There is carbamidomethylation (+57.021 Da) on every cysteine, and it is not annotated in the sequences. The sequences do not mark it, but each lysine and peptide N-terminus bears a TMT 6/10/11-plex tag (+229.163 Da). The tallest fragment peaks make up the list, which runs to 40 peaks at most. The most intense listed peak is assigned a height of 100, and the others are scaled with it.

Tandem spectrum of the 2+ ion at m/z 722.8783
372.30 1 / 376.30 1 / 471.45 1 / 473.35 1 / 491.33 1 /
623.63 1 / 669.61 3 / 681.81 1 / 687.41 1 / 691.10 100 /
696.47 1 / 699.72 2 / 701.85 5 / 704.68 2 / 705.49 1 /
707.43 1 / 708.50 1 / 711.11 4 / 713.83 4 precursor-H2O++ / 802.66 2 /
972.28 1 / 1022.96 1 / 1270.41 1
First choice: AAVTM[+15.9949]FSSVMR
Reliability: likely
Lower-ranked matches: AAVTMFSSVM[+15.9949]R - unlikely
Source protein: 17-beta-hydroxysteroid dehydrogenase type 2 (HSD17B2, P37059)
Taxon: Homo sapiens
Observed mass: 1443.742 Da

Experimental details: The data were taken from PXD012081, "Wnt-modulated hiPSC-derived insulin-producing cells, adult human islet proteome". The specimen is from Homo sapiens. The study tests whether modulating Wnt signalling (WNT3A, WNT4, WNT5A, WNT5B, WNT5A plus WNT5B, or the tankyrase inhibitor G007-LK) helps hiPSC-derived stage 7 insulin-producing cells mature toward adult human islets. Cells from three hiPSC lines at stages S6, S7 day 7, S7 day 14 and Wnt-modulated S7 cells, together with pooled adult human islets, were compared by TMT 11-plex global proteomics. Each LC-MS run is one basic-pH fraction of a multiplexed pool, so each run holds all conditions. Recorded for this sample: run type: fraction series; material: hiPSC-derived pancreatic endocrine cells and adult pancreatic islets (mixed in TMT pool); extract: basic pH reversed-phase peptide fraction. The protease here was trypsin. The mass spectrometer used was Orbitrap Fusion, with CID as the fragmentation method. MS2 resolution: low (0.5 m/z tolerance).